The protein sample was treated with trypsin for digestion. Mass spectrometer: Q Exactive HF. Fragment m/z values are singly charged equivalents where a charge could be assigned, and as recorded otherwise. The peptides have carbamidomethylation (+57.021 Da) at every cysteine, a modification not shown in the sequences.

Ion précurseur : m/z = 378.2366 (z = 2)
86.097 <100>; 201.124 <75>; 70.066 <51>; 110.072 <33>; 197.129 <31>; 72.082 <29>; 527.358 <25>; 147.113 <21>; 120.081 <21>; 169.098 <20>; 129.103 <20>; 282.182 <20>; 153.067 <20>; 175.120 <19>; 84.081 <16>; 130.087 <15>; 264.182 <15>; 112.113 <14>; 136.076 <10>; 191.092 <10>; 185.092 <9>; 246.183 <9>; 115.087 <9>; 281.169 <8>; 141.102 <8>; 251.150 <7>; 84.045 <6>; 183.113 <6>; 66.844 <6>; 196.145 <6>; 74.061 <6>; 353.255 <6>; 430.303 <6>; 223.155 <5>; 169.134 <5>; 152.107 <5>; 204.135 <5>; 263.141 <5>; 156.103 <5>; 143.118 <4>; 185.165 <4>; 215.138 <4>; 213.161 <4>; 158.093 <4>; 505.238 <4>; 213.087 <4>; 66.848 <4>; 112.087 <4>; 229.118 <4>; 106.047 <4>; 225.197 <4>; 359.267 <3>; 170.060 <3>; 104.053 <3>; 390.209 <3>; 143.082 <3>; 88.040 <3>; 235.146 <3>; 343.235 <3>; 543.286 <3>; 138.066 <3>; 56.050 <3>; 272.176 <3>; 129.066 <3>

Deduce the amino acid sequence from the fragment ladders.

The precursor ion (m/z 378.2366, charge 2+) has a neutral mass of 754.459 Da.

y series read C-terminus first; origin at water plus a proton (19.018):
y1 147.113: +128.095 = K
y2 246.183: +99.070 = V
y3 359.267: +113.084 = L/I
y4 430.303: +71.036 = A
y5 527.358: +97.055 = P
What is left from the last y ion to MH+: 228.11 = possibly D + L/I, or E + V, or M + P

Reading, N- to C-terminus: [228.11 Da]PALVK (unresolved stretches are given as masses). L = Leu or Ile.

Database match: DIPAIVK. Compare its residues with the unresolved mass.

228.11 Da is DI, whose residues add up to 228.111.
Total: 754.459 Da calculated, 754.459 Da from the precursor.

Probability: 0.95
Explained peaks: 86.097 immonium L/I, 201.124 a2, 70.066 immonium P, 72.082 immonium V, 527.358 y5, 147.113 y1, 169.098 int. PA, 129.103 y1-H2O, 282.182 int. IPA, 84.081 immonium K-NH3, 130.087 y1-NH3, 264.182 y5²⁺, 246.183 y2, 141.102 int. PA-CO, 430.303 y4, 185.165 int. IV-CO, 213.161 int. IV, 229.118 b2, 359.267 y3, 88.040 a1